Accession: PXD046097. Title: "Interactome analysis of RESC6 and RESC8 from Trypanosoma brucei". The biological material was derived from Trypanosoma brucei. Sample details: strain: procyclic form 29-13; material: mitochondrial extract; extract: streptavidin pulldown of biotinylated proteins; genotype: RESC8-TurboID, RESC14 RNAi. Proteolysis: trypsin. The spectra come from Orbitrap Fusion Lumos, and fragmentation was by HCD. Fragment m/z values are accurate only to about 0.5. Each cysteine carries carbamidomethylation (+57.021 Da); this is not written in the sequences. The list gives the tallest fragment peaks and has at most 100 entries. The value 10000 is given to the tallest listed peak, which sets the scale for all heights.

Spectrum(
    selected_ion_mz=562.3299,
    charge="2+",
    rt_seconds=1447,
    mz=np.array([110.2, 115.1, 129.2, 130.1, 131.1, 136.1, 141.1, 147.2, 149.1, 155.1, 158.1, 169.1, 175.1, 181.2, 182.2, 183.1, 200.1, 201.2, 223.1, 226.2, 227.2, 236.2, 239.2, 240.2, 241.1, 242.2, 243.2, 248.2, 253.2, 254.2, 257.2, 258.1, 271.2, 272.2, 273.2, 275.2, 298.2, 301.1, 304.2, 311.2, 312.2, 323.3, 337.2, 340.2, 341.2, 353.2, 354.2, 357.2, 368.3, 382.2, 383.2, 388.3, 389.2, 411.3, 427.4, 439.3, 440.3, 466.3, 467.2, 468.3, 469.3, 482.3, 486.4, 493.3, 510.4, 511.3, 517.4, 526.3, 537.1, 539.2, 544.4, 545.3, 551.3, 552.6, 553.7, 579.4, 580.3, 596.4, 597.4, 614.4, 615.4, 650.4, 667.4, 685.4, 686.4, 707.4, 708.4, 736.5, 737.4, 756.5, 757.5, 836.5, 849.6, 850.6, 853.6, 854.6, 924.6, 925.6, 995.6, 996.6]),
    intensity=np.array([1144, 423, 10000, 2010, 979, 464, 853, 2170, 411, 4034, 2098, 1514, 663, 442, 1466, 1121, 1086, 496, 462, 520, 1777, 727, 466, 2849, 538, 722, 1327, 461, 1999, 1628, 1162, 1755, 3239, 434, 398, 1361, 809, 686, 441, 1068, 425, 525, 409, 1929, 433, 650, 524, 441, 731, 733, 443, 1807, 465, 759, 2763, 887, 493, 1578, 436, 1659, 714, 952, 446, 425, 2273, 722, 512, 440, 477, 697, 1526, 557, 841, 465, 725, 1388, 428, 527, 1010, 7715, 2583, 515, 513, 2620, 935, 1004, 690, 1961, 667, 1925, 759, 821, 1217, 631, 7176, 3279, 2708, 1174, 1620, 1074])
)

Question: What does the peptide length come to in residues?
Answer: 11 residues.

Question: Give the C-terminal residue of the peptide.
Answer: K, lysine.

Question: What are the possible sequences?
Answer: KAAPAAPELQK
Assignment confidence: confident, 99%

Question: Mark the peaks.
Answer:
m/z 129.2: y(1)-H2O
m/z 147.2: y(1)
m/z 182.2: b(2)-H2O
m/z 200.1: b(2)
m/z 243.2: a(3)
m/z 253.2: b(3)-H2O
m/z 257.2: y(2)-H2O
m/z 271.2: b(3)
m/z 275.2: y(2)
m/z 368.3: b(4)
m/z 388.3: y(3)
m/z 389.2: y(3) M+1
m/z 411.3: a(5)
m/z 427.4: y(8)++
m/z 439.3: b(5)
m/z 482.3: a(6)
m/z 493.3: b(6)-NH3
m/z 510.4: b(6)
m/z 511.3: b(6) M+1
m/z 517.4: y(4)
m/z 579.4: a(7)
m/z 596.4: y(5)-H2O
m/z 597.4: y(5)-NH3
m/z 614.4: y(5)
m/z 615.4: y(5) M+1
m/z 667.4: y(6)-H2O
m/z 685.4: y(6)
m/z 686.4: y(6) M+1
m/z 736.5: b(8)
m/z 737.4: b(8) M+1
m/z 756.5: y(7)
m/z 757.5: y(7) M+1
m/z 836.5: y(8)-NH3
m/z 849.6: b(9)
m/z 850.6: b(9) M+1
m/z 853.6: y(8)
m/z 854.6: y(8) M+1
m/z 924.6: y(9)
m/z 925.6: y(9) M+1
m/z 995.6: y(10)
m/z 996.6: y(10) M+1

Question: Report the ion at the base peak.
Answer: The peak at m/z 129.2 is assigned to y(1)-H2O, which represents the last residue (K), charge 1+ after loss of water.

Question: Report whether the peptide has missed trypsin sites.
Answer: Missed sites: 1, after K1.

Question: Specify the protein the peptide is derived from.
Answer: 3-hydroxyacyl-CoA dehydrogenase C-terminal domain-containing protein (Tb10.70.3190, Q38BJ2), residues 38 to 48.

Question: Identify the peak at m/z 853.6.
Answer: The peak at m/z 853.6 is the ion y(8), which here means the last 8 residues (PAAPELQK), charge 1+.